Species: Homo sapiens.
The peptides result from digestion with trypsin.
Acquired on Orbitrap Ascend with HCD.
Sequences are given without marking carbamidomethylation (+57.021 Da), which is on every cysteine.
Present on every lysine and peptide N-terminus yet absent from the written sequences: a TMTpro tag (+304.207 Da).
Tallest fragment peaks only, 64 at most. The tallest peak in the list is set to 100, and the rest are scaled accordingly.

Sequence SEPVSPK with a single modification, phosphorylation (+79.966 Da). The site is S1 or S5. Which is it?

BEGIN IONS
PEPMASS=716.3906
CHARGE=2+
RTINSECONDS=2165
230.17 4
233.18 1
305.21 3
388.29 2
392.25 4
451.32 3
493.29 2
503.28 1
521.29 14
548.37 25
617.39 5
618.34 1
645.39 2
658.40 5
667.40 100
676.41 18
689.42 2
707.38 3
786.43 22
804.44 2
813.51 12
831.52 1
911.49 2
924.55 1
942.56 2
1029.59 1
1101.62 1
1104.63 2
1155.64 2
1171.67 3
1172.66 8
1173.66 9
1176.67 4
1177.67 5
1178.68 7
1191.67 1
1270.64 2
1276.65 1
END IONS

With the modification at S5, the peptide reads SEPVS(+79.97)PK. Placement on S5 fits b1 at 392.25, b2 at 521.29 and y5 at 911.49; placement on S1 does not.

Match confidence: firm
Interpreted peaks:
y1: 451.32
y2: 548.37
y5: 911.49
b1: 392.25
b2: 521.29
b3: 618.34
y3-H3PO4: 617.39
y5-H3PO4: 813.51
y6-H3PO4: 942.56
b2-H2O: 503.28
b5-H3PO4: 786.43
a2: 493.29
p-H3PO4(2+): 667.40
p-H2O(2+): 707.38
intact tag: 305.21